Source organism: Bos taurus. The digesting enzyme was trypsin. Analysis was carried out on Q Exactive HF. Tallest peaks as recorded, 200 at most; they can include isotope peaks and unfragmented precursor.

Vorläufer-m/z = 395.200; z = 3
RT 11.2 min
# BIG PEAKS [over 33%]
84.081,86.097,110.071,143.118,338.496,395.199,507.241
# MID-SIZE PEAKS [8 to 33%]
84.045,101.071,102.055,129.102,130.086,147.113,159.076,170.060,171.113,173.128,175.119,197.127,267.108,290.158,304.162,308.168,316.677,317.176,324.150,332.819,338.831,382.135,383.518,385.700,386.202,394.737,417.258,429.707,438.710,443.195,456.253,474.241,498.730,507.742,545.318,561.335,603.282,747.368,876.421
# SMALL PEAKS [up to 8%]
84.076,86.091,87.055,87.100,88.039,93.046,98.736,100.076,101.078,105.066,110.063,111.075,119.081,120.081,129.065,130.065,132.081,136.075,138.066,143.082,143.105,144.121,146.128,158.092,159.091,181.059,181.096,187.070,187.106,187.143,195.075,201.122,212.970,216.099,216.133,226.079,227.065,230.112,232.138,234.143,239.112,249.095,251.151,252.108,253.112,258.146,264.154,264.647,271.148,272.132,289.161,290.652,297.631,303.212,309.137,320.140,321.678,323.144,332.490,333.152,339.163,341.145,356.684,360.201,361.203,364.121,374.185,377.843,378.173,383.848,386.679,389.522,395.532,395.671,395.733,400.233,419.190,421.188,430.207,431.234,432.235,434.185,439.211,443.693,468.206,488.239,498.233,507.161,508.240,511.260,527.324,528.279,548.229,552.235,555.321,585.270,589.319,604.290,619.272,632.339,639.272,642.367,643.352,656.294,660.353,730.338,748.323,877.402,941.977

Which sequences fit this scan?
GIHEDSQNRK
Assignment confidence: secure, 99%

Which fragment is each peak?
y1 147.11, y2 303.21, y3 417.26, y4 545.32, y5 632.34, y5^2+ 316.68, y6 747.37, y6^2+ 374.19, y7 876.42, y7^2+ 438.71, y8^2+ 507.24, y8^3+ 338.50, b2 171.11, b3 308.17, b5 552.24, b6 639.27, b6^2+ 320.14, y1-18 129.10, y1-17 130.09, y3-17 400.23, y4-17 528.28, y4-17^2+ 264.65, y6-17 730.34, y7-18^2+ 429.71, y8-18^2+ 498.23, y8-17^2+ 498.73, b3-18 290.16, a2 143.12, precursor-17^3+ 389.52, precursor^3+ 395.20, internal SQ 216.10, internal HE-28 239.11, internal HE-18 249.10, internal IH 251.15, internal HE 267.11, internal NR 271.15, internal HED-18 364.12, internal HED 382.14, imm(E-18) 84.05, imm(K-17) 84.08, imm(L/I) 86.10, imm(N) 87.06, imm(D) 88.04, imm(Q) 101.07, imm(E) 102.06, imm(H) 110.07, imm(L/I) 13C 87.10, imm(H) 13C 111.08, a2 13C 144.12, y5^2+ 13C 317.18, y8^3+ 13C 338.83, y8^3+ 13C2 339.16, precursor^3+ 13C 395.53, y7-18^2+ 13C 430.21, y7^2+ 13C 439.21, y8^2+ 13C 507.74, y8^2+ 13C2 508.24